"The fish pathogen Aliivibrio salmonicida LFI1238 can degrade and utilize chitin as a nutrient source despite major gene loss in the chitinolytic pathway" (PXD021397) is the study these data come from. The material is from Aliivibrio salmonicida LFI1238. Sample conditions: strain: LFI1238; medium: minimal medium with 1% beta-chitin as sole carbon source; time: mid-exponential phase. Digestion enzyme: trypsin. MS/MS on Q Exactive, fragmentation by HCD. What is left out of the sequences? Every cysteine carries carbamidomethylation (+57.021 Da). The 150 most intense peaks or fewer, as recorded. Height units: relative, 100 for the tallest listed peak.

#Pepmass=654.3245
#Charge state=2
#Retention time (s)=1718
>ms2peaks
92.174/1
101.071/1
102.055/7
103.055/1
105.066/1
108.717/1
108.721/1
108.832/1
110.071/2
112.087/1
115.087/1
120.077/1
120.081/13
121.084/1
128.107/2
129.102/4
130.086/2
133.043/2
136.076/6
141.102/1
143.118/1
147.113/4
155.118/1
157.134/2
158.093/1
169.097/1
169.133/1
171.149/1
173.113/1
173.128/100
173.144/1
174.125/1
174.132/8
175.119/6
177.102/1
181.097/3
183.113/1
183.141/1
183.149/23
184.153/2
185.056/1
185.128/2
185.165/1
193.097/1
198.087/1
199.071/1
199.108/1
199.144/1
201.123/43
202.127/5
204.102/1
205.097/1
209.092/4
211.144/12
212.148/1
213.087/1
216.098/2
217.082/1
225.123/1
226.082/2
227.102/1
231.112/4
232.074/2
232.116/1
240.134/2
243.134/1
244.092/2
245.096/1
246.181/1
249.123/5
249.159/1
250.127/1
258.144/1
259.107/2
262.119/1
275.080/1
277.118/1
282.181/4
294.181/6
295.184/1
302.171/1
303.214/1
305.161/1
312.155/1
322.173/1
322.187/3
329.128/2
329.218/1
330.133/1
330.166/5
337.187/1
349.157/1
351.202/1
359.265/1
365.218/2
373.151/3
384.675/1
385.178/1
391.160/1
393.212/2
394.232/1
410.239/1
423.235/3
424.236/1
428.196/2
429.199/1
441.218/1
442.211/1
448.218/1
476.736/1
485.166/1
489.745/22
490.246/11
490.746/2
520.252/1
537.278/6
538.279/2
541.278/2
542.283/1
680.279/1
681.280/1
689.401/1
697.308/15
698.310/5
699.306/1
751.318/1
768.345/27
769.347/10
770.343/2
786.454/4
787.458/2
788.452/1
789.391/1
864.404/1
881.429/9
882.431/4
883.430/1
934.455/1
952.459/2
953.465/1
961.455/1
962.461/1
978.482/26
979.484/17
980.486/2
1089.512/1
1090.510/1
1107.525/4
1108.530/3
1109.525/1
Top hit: SIEPLACNTFR [99%]
Molecular formula: C56H90N16O18S | Intensity explained: 82% | Cleavages seen: 9 of 10 | Measured neutral mass: 1306.634 Da
Annotation:
m/z 102.055: imm E
m/z 112.087: imm R-NH3
m/z 120.081: imm F
m/z 121.084: imm F M+1
m/z 133.043: imm C(cam)
m/z 157.134: internal LA-CO
m/z 158.093: y1-NH3
m/z 173.128: a2
m/z 174.132: a2 M+1
m/z 175.119: y1
m/z 183.113: b2-H2O
m/z 183.149: internal PL-CO
m/z 184.153: internal PL-CO M+1
m/z 185.128: internal LA
m/z 198.087: internal NT-H2O
m/z 199.108: internal EP-CO
m/z 201.123: b2
m/z 202.127: b2 M+1
m/z 209.092: internal EP-H2O
m/z 211.144: internal PL
m/z 212.148: internal PL M+1
m/z 216.098: internal NT
m/z 225.123: internal IE-H2O
m/z 227.102: internal EP
m/z 231.112: internal TF-H2O
m/z 232.074: internal AC
m/z 232.116: internal TF-H2O M+1
m/z 243.134: internal IE
m/z 249.123: internal TF
m/z 250.127: internal TF M+1
m/z 275.080: internal CN
m/z 282.181: internal PLA
m/z 302.171: a3
m/z 305.161: y2-NH3
m/z 312.155: b3-H2O
m/z 322.187: y2
m/z 330.166: b3
m/z 349.157: y5²⁺
m/z 384.675: y6²⁺
m/z 385.178: y6²⁺ M+1
m/z 423.235: y3
m/z 424.236: y3 M+1
m/z 441.218: y7²⁺
m/z 442.211: internal PLAC
m/z 489.745: y8²⁺
m/z 490.246: y8²⁺ M+1
m/z 490.746: y8²⁺ M+2
m/z 520.252: y4-NH3
m/z 537.278: y4
m/z 538.279: y4 M+1
m/z 680.279: y5-NH3
m/z 681.280: y5-NH3 M+1
m/z 697.308: y5
m/z 698.310: y5 M+1
m/z 751.318: y6-NH3
m/z 768.345: y6
m/z 769.347: y6 M+1
m/z 770.343: y6 M+2
m/z 864.404: y7-NH3
m/z 881.429: y7
m/z 882.431: y7 M+1
m/z 883.430: y7 M+2
m/z 961.455: y8-NH3
m/z 962.461: y8-NH3 M+1
m/z 978.482: y8
m/z 979.484: y8 M+1
m/z 980.486: y8 M+2
m/z 1089.512: y9-H2O
m/z 1090.510: y9-H2O M+1
m/z 1107.525: y9
m/z 1108.530: y9 M+1
m/z 1109.525: y9 M+2
Looks chimeric with: EFNEPACVIVK (2+), giving y1 147.113, y2 246.181, b2 277.118, y3 359.265, b3 391.160, y6 689.401, y7 786.454